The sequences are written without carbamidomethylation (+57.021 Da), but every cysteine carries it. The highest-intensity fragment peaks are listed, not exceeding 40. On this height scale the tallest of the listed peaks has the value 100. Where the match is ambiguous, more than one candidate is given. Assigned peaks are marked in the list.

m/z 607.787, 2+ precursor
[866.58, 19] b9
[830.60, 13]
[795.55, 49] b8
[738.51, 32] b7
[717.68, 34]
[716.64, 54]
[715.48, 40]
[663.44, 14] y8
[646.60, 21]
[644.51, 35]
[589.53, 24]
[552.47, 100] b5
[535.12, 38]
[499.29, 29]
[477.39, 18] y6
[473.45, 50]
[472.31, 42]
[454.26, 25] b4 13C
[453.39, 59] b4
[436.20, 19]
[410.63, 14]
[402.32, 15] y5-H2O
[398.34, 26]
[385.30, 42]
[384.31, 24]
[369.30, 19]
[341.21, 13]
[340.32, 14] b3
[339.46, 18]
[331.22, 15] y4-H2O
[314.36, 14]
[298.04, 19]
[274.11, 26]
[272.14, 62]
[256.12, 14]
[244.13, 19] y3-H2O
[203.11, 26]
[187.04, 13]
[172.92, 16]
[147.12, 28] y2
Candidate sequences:
#1 NPQLVGEGASDAG 99%
Modifications: none
Formula: C49H79N15O21
Theoretical neutral mass: 1213.5575 Da
Intensity explained: 35%
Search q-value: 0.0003
Species: Methylorubrum extorquens
Residues the ladder does not order: N1-Q3, G6-E7, S10-D11, A12-G13

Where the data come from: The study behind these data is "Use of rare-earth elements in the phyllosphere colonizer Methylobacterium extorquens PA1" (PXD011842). Taxonomy: Methylorubrum extorquens PA1. Sample conditions: strain: PA1; material: bacterial cells. The enzyme used for digestion was trypsin. Acquisition: HCD on Orbitrap Fusion. Expect fragment mass errors of up to 0.5 m/z.